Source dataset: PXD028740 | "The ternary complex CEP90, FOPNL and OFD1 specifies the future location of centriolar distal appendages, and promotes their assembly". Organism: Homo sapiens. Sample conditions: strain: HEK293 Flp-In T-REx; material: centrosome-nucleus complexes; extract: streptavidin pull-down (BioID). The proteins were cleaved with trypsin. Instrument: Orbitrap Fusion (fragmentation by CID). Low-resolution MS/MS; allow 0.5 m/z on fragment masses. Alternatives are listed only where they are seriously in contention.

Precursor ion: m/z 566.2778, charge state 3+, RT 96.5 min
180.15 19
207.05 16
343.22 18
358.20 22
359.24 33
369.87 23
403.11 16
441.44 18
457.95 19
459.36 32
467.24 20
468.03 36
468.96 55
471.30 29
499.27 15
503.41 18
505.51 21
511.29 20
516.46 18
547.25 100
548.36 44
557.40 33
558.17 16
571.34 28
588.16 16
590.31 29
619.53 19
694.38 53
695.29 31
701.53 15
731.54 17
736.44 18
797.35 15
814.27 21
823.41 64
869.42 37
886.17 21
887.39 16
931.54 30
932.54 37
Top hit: LEDIFQQEFSTPSR, probability 90%
Modified residues: none; Chemical formula: C75H113N19O26; Calculated monoisotopic mass: 1695.8104 Da; Error: +0.7 ppm; Bonds covered: 7 of 13; Neutral mass: 1695.812 Da; Stretches of unproven order: L1-D3, F5-Q7, P12-R14
Ion assignments:
180.15 19 unknown
207.05 16 unknown
343.22 18 unknown
358.20 22 b(3)
359.24 33 y(3)
369.87 23 unknown
403.11 16 unknown
441.44 18 unknown
457.95 19 unknown
459.36 32 unknown
467.24 20 y(8)-H2O++
468.03 36 unknown
468.96 55 unknown
471.30 29 b(4)
499.27 15 unknown
503.41 18 unknown
505.51 21 unknown
511.29 20 unknown
516.46 18 unknown
547.25 100 y(5)
548.36 44 y(5) M+1
557.40 33 unknown
558.17 16 unknown
571.34 28 unknown
588.16 16 unknown
590.31 29 a(5)
619.53 19 b(10)++
694.38 53 y(6)
695.29 31 y(6) M+1
701.53 15 unknown
731.54 17 unknown
736.44 18 unknown
797.35 15 unknown
814.27 21 unknown
823.41 64 y(7)
869.42 37 unknown
886.17 21 unknown
887.39 16 unknown
931.54 30 unknown
932.54 37 unknown